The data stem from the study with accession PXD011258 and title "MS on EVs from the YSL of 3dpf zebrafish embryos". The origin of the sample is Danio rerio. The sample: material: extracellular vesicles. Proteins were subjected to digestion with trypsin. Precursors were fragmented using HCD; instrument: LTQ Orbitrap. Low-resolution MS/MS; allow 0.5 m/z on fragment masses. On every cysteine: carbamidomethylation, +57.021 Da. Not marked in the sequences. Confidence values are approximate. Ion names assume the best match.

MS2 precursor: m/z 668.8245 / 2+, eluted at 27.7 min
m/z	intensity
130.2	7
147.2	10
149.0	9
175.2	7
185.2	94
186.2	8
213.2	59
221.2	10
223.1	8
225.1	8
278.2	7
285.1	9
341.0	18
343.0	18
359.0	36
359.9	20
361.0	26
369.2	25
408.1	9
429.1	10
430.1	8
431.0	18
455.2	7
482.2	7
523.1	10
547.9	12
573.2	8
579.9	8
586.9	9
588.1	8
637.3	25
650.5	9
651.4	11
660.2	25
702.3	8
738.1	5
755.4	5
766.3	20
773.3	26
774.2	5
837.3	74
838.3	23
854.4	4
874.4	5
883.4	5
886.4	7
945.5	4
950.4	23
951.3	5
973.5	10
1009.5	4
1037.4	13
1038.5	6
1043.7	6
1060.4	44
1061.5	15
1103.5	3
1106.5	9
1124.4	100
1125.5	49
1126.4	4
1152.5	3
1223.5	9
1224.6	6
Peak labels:
147.2,y1 +K
408.1,y3 +NM(+15.99)
523.1,y4 +D
637.3,y5 +N
766.3,y6 +E
837.3,y7 +A
950.4,y8 +I
1037.4,y9 +S
1124.4,y10 +S
1223.5,y11 +V
213.2,b2 +IV
130.2,y1-NH3
1106.5,y10-H2O
369.2,b4-H2O
482.2,b5-H2O
185.2,a2
838.3,y7 iso1
951.3,y8 iso1
1038.5,y9 iso1
1125.5,y10 iso1
1224.6,y11 iso1
Hits: {"IVSSIAENDNM(+15.99)K": "99%"}
Modified residues: oxidation on M11 | Monoisotopic mass: 1335.6340 Da | Precursor error: +0.3 ppm | Explained intensity: 55% | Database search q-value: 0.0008 | Order not shown by the fragments: N10-M11